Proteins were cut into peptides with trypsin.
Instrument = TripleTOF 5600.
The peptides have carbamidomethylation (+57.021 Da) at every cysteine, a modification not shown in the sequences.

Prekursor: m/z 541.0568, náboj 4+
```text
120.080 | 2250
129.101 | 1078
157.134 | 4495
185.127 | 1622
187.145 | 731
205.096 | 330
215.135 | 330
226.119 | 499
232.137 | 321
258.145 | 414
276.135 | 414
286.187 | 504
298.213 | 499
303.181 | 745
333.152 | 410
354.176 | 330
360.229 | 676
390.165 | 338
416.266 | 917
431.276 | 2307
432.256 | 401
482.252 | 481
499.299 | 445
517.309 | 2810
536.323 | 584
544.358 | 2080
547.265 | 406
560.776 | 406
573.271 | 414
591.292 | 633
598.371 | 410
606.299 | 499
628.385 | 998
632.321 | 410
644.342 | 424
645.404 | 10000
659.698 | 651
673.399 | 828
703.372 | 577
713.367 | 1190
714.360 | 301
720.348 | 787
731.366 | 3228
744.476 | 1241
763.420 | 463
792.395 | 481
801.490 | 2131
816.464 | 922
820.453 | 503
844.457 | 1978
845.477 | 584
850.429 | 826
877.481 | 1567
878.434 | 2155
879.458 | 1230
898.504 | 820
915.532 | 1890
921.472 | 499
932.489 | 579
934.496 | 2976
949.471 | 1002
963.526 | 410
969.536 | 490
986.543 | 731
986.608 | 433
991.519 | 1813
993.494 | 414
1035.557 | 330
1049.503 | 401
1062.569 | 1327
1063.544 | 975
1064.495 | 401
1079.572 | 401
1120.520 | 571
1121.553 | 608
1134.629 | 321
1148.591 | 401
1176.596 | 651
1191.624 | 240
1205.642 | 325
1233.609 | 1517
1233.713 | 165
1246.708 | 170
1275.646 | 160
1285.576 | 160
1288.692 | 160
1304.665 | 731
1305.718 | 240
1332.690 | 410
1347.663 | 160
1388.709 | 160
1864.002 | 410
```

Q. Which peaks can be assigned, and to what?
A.
y(3) +GRK: 360.229
y(4) +A: 431.276
y(5) +L: 544.358
y(6) +T: 645.404
y(7) +V: 744.476
y(8) +G: 801.490
y(9) +N: 915.532
y(12) +LFA: 1246.708
y(18): 1864.002
y(18)^2: 932.489
y(19)^3 +I: 659.698
b(2) +AI: 185.127
b(3) +I: 298.213
y(1)-H2O: 129.101
y(2)-NH3: 286.187
y(6)-NH3: 628.385
y(9)-NH3: 898.504
y(10)-NH3: 969.536
y(16)-H2O^2: 844.457
a(2): 157.134
internal GVT: 258.145
internal FAN: 333.152
immonium F: 120.080

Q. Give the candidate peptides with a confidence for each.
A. AIIASDRSTLFANGVTLAGRK, 0.99

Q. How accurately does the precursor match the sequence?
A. Using the theoretical m/z of 541.0577, one obtains an error of -1.6 ppm.

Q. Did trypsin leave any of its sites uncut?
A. 2, on the C-terminal side of R7 and R20.

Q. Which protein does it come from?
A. Profilin (pfn1, A0A8C1WBF1), residues 50 to 70 (not unique: other genes encoding it, 3).